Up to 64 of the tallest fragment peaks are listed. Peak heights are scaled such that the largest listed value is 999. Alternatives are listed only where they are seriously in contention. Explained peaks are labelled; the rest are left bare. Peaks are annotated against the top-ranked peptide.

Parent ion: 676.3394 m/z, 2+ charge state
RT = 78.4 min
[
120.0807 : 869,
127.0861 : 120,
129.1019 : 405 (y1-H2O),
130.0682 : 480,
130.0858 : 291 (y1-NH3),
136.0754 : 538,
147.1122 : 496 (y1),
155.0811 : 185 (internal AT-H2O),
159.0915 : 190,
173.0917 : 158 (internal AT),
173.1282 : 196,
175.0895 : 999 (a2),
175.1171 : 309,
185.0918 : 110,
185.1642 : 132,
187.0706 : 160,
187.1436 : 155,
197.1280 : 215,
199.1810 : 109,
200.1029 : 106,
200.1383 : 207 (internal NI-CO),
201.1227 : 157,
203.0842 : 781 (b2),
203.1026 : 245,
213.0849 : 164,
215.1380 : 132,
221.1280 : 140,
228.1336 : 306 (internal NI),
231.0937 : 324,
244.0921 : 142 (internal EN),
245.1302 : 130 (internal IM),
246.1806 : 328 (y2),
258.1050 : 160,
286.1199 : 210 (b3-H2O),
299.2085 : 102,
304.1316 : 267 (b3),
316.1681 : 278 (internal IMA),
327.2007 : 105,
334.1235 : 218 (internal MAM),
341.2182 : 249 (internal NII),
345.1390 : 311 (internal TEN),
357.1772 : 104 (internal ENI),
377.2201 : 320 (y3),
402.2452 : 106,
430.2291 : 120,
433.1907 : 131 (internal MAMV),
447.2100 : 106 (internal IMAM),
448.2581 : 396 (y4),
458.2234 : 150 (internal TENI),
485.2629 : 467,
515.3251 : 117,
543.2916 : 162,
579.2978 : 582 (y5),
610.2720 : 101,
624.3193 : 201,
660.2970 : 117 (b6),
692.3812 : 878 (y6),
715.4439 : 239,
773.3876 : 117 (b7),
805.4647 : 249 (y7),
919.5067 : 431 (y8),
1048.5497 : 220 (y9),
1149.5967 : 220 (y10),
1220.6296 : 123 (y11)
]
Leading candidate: MATENIIMAMVK
Assignment confidence: near certain, 99%
Competing matches: none in contention
PTMs: none | Formula: C57H102N14O17S3 | Theoretical neutral mass: 1350.6710 Da | Precursor error: -5.0 ppm | Explained intensity: 60% | Bond coverage: 11 of 11 | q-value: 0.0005 | From protein: Adenylosuccinate lyase (Adsl, P54822) | Protein's organism: Mus musculus

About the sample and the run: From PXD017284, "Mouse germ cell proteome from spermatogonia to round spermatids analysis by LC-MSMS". The sample material stems from Mus musculus. Conditions of this sample: material: male germ cells; fraction: fraction 4. Proteolysis: trypsin. The fragmentation method was HCD, and the measurements were made on Q Exactive HF.